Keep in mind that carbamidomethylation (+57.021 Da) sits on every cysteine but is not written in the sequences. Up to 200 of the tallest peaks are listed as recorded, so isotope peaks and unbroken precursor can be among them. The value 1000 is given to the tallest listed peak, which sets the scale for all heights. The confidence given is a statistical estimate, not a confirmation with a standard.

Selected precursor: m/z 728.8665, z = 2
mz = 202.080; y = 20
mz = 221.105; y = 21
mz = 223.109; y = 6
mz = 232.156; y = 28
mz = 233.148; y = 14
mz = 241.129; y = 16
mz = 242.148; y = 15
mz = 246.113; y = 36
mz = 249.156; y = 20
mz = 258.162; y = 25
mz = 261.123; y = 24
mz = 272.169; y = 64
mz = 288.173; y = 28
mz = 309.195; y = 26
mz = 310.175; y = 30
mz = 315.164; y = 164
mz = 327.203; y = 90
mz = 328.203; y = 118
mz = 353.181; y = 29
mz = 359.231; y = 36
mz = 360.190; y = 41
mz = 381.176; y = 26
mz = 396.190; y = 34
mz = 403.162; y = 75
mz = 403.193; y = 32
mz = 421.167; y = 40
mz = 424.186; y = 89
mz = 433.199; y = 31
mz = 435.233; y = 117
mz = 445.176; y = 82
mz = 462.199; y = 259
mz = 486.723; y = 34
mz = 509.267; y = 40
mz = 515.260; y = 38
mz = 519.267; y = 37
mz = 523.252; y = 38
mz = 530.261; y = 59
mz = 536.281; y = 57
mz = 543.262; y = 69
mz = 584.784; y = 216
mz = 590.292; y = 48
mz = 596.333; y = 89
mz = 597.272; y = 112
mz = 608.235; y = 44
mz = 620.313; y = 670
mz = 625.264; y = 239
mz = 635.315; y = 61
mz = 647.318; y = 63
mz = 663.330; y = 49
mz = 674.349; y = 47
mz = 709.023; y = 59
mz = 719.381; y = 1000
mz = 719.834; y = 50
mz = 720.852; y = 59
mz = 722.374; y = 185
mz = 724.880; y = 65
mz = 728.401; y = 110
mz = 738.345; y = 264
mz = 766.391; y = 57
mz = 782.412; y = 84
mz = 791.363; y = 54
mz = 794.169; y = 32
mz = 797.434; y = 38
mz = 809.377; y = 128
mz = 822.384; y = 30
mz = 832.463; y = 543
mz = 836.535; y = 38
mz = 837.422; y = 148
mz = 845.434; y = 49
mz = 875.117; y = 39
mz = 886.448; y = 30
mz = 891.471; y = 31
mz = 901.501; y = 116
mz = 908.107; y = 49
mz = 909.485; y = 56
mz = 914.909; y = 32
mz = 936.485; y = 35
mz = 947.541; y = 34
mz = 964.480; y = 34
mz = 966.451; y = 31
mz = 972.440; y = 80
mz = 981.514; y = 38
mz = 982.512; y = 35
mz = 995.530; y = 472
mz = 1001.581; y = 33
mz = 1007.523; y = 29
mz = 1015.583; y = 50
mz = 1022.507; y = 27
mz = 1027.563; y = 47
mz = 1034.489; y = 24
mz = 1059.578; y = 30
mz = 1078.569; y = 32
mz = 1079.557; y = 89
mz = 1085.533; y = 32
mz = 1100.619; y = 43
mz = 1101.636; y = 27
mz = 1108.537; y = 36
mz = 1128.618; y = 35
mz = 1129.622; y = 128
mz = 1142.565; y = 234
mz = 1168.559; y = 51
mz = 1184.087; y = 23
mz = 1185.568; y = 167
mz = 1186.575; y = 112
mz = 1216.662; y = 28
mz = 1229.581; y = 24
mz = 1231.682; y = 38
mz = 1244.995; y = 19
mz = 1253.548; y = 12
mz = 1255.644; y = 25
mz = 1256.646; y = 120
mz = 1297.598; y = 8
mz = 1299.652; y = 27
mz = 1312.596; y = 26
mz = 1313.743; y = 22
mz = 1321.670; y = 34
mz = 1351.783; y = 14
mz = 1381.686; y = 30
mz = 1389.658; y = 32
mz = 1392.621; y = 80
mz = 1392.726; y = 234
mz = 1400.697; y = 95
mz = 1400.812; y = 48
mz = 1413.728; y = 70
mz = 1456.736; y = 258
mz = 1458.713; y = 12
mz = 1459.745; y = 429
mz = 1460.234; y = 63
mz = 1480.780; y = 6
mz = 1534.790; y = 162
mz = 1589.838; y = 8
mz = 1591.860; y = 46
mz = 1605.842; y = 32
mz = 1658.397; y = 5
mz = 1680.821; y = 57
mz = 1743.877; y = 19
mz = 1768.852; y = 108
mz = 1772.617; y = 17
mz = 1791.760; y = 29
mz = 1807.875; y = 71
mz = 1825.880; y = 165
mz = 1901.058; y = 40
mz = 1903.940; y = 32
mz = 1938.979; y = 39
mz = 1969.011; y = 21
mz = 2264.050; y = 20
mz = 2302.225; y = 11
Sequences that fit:
#1 SNIM(+15.99)YIVGQYPR (prob. 0.99)
Mass error: +0.3 ppm
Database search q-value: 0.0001
Taxon: Mus musculus
Precursor neutral mass: 1455.718 Da
Order not fixed by the main ion series: S1-N2, G8-Q9, P11-R12
Annotation: 202.080 -> b2, 261.123 -> int YP, 272.169 -> y2, 315.164 -> b3, 360.190 -> y6(2+), 424.186 -> int IM(+15.99)Y, 435.233 -> y3, 445.176 -> b4-17, 462.199 -> b4, 597.272 -> a5, 608.235 -> b5-17, 620.313 -> y5, 625.264 -> b5, 674.349 -> b6-64, 719.381 -> y6, 738.345 -> b6, 832.463 -> y7, 837.422 -> b7, 995.530 -> y8, 1078.569 -> y9-64, 1142.565 -> y9, 1185.568 -> b10, 1186.575 -> b10 isotope, 1255.644 -> y10

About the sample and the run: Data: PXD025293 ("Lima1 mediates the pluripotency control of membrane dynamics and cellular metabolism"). The sample was sourced from Mus musculus. The sample: treatment: proximity-dependent biotinylation of Lima1 interactors; extract: anti-biotin antibody enrichment of biotinylated peptides. Digestion enzyme: trypsin. These spectra were measured on timsTOF Pro. The peak lists were processed by MaxQuant, which moves fragments of known charge to their 1+ m/z.